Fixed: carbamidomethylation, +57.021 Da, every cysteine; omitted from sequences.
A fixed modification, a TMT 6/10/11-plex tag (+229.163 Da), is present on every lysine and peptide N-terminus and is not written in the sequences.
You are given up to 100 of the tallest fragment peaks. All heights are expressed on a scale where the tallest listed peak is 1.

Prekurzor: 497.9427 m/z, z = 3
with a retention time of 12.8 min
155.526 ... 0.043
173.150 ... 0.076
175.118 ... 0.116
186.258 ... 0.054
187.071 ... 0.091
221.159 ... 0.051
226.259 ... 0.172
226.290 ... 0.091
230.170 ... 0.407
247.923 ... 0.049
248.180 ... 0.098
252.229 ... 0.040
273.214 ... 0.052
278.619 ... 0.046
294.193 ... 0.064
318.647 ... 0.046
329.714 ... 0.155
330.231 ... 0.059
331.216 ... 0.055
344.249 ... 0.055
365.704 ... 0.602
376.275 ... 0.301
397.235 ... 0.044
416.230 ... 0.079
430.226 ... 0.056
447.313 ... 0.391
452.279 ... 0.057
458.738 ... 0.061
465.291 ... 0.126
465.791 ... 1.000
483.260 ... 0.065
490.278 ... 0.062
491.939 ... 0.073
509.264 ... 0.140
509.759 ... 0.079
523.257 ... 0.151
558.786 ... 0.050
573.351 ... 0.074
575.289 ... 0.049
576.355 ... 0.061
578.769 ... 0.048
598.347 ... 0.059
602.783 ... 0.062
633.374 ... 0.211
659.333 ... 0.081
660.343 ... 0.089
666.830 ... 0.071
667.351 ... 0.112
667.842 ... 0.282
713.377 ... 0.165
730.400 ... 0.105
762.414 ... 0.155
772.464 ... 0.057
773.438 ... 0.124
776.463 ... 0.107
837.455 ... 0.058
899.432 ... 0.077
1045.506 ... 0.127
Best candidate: RQTDEGEAK
ID confidence: high
Calculated monoisotopic mass: 1490.8095 Da; Mass error: -2.1 ppm; Explained intensity: 41%; Cleavages seen: 5 of 8; Source protein: Calpain-15 (CAPN15, O75808); Organism: Homo sapiens; Observed mass: 1490.806 Da; Order not shown by the fragments: R1-D4
Assignments: b4^2 365.704, intact tag 230.170, y2 447.313, y1 376.275, y4 633.374, b4-NH3 713.377, y5 762.414, b7^2 523.257, b7 1045.506, b4 730.400, b6-NH3 899.432, prec-H2O^3 491.939, y3 576.355, b6^2 458.738, b3-NH3 598.347, b5^2 430.226

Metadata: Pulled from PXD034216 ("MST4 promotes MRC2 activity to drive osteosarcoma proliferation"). The specimen is from Homo sapiens. Digestion enzyme: trypsin. Instrument and fragmentation method: Orbitrap Fusion, HCD.